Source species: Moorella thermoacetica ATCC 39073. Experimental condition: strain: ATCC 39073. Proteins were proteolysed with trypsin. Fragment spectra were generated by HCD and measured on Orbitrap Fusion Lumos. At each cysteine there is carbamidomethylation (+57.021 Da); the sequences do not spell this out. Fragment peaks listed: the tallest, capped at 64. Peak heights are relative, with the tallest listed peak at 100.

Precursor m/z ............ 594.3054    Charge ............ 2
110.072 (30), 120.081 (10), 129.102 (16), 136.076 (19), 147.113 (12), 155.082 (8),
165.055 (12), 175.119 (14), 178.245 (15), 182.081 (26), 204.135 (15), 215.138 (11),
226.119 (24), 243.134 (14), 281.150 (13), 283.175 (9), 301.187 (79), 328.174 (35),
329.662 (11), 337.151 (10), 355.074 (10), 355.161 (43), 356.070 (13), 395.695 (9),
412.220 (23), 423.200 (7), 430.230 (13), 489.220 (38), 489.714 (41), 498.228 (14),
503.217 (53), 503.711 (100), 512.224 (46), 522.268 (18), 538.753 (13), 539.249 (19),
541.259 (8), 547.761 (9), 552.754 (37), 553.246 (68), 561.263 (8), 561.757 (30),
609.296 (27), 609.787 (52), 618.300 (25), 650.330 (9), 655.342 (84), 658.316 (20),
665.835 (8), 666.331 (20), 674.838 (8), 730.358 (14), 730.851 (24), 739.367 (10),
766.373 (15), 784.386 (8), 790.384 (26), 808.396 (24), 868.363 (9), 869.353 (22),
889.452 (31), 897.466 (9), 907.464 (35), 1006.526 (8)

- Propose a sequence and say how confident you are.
  1. EGVHVQGTVVY [99%]

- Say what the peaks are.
  182.081 = y1, 281.150 = y2, 423.200 = b4, 522.268 = b5, 650.330 = b6, 808.396 = b8, 907.464 = b9, 1006.526 = b10, 790.384 = b8-18, 395.695 = b8-18^2+, 889.452 = b9-18, 110.072 = Imm-H, 136.076 = Imm-Y

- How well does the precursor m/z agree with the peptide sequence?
  The calculated value is m/z 594.3064, and the resulting error is -1.7 ppm.

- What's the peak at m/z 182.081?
  The peak at m/z 182.081 is the ion y1, which here means the last residue (Y), charge 1+.

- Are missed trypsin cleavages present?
  None.

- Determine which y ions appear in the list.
  y1 and y2.